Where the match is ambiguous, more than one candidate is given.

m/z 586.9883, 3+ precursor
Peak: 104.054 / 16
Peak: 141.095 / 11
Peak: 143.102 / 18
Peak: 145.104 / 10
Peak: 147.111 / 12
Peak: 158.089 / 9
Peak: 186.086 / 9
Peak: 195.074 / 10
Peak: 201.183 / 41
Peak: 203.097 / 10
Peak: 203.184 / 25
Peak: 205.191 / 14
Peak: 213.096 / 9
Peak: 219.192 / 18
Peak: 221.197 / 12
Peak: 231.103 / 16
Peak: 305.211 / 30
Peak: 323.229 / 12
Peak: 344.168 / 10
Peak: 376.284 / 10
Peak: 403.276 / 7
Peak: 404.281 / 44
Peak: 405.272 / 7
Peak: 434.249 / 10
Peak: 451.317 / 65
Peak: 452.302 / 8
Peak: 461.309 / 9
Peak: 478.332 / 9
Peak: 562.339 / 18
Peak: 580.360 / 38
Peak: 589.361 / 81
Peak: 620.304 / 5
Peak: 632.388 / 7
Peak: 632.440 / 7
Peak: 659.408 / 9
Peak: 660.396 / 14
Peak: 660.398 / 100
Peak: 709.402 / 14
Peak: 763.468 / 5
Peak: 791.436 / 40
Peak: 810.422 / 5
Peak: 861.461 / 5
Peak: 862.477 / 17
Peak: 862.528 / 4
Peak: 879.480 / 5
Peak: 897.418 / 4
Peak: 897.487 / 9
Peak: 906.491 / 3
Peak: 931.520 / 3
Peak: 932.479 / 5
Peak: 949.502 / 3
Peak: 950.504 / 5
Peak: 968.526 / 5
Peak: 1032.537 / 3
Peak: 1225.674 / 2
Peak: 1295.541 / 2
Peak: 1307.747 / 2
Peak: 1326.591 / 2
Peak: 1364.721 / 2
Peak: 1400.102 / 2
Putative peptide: (+304.21)-VGQAMASTEEK(+304.21)
Reliability: 0.99
Elemental formula: C60[13C]14H127N19[15N]2O25S; Calculated mass: 1757.9443 Da; Precursor error: -0.7 ppm; Bonds covered: 10 of 10; Protein match: Dolichyl-diphosphooligosaccharide--protein glycosyltransferase subunit STT3A (STT3A, P46977); Residues: 555-565
Peak identities: 104.05 (imm M) | 186.09 (internal-GQ) | 305.21 (tag ion) | 376.28 (a1) | 404.28 (b1) | 451.32 (y1) | 461.31 (b2) | 580.36 (y2) | 589.36 (b3) | 660.40 (b4) | 709.40 (y3) | 791.44 (b5) | 862.48 (b6) | 879.48 (y5-18) | 897.49 (y5) | 932.48 (b7-17) | 949.50 (b7) | 950.50 (y6-18) | 968.53 (y6) | 1032.54 (b8-18)

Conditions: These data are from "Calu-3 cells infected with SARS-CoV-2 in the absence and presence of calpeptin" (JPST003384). Sample organism: Homo sapiens. Conditions of this sample: strain: Calu-3; material: cells. The sample was digested using trypsin. The instrument was TripleTOF 5600.